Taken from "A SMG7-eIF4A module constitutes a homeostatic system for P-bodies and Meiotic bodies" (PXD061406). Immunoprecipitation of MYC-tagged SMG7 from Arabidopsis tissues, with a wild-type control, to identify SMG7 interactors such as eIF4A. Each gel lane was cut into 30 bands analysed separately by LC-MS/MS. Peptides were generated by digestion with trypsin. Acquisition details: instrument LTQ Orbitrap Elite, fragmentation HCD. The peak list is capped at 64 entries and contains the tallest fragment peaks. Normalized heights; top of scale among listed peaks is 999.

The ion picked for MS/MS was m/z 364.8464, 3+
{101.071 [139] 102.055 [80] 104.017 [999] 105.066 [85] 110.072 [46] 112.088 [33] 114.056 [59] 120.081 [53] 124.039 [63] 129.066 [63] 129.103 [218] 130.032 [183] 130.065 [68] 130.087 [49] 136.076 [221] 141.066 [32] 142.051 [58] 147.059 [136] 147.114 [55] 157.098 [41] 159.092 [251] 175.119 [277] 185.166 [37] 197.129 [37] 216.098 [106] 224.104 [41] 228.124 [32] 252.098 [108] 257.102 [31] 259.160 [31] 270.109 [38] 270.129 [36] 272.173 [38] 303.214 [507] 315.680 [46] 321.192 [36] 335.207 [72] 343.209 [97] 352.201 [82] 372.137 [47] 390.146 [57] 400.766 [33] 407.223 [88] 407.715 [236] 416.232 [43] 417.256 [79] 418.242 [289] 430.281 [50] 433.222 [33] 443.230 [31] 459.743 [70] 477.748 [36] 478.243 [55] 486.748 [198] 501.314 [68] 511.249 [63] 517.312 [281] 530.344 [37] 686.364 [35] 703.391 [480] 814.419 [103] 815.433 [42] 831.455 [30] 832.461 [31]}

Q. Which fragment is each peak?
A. 175.12 [y1+], 303.21 [y2+], 418.24 [y3+], 517.31 [y4+], 259.16 [y4++], 703.39 [y5+], 352.20 [y5++], 831.46 [y6+], 416.23 [y6++], 459.74 [y7++], 390.15 [b3+], 686.36 [y5-NH3+], 814.42 [y6-NH3+], 407.22 [y6-H2O++], 407.72 [y6-NH3++], 372.14 [b3-H2O+], 147.06 [a1+], 216.10 [internal-SQ], 101.07 [imm. Q], 112.09 [imm. R-NH3], 159.09 [imm. W], 832.46 [y6+ 13C]

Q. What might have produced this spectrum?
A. C[Propionamide]SQWVDKR
ID confidence: confident, 99%
Alternative assignments: none

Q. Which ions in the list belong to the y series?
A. y1, y2, y3, y4, y5, y6 and y7.

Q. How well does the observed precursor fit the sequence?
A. Error -0.8 ppm vs. calculated m/z 364.8467.

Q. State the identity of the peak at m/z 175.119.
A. m/z: 175.119 | Ion: y1+ | Description: the last residue (R), charge 1+